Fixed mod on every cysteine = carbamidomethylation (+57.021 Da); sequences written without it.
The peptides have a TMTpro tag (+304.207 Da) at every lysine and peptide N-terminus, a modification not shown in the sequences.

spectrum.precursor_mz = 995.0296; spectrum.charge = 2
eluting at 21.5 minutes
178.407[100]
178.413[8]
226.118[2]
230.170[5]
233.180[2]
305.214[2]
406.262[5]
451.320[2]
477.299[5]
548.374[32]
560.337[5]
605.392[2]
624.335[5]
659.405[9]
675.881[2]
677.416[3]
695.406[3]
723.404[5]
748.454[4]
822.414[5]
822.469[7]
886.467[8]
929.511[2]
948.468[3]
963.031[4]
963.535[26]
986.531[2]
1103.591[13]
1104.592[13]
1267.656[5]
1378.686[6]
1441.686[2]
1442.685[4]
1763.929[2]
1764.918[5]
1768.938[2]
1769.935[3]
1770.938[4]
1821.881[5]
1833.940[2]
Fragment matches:
- 548.374: y2
- 1104.592: y7 M+1
- 1103.591: y7
- 659.405: y3-H2O
- 886.467: b5
- 822.469: b5-CH4SO
- 624.335: b3
- 406.262: b1
- 560.337: b3-CH4SO
- 477.299: b2
- 723.404: b4
- 963.031: parent-CH4SO 2+
- 748.454: y4
- 677.416: y3
- 695.406: a4
- 305.214: cleaved tag
- 451.320: y1
- 1441.686: b10
Candidate: TAM[Oxidation]VYPEEAEPK
Conf.: high
Modifications: oxidation on M3; Precursor error: +1.2 ppm; Intensity explained: 39%; Bonds covered: 9 of 11; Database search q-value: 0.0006; Protein match: DNA damage-binding protein 1 (DDB1, Q16531); Species: Homo sapiens; Peptide ends: one end was not made by the enzyme; Residues whose order the peaks leave open: P6-E8

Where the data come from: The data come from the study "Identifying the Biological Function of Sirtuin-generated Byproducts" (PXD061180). The biological material was derived from Homo sapiens. Sample conditions: strain: HCT116; material: cell lysate; extract: soluble fraction after 48-58 °C heat gradient; multiplexed treatments: water control, O-acetyl-ADP-ribose, ADP-ribose, nicotinamide, NAD, AMP (1 mM each). The protease here was trypsin. Spectra were recorded on Orbitrap Fusion Lumos using HCD fragmentation.